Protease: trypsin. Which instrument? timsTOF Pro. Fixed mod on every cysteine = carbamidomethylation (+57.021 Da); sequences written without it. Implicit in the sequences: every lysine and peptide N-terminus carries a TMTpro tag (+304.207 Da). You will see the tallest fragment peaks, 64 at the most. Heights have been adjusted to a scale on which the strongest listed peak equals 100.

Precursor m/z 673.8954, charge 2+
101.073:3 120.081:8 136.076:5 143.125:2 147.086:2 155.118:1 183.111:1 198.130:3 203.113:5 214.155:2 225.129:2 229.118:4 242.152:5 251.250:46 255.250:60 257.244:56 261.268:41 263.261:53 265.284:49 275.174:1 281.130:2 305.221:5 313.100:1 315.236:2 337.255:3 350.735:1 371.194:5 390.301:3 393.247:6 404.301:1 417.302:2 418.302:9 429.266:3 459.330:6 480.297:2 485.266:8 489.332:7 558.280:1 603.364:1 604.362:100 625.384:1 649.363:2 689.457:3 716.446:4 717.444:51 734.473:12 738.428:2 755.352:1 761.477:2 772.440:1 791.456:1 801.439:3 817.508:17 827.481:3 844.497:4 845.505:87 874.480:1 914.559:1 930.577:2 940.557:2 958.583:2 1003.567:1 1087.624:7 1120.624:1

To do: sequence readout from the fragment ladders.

Precursor at m/z 673.8954 and 2+, hence neutral mass 1345.776 Da.

From a start of one proton (1.007), the b ions read from the N-terminal end:
b1 418.302: +417.295 = L/I with the terminal +304.21
b2 489.332: +71.030 = A
b3 604.362: +115.030 = D
b4 717.444: +113.082 = L/I
b5 845.505: +128.061 = Q
b6 958.583: +113.078 = L/I
b7 1087.624: +129.041 = E
How far from the last b ion to MH+ minus water? 241.15 = a gap that may be L/I + Q (this step gives no order)

Result: LADLQLE[241.15 Da], incomplete where a mass is shown. L stands for leucine or isoleucine, which have the same mass.

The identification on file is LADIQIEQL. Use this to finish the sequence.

241.15 = QL (calculated 241.143)
Calculated mass 1345.778 Da; observed 1345.776 Da.

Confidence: confident
Ion assignments: 604.362 = b3 | 845.505 = b5 | 717.444 = b4 | 817.508 = a5 | 418.302 = b1 | 485.266 = y4-17 | 489.332 = b2 | 1087.624 = b7 | 371.194 = y3-18 | 390.301 = a1 | 827.481 = b5-18 | 958.583 = b6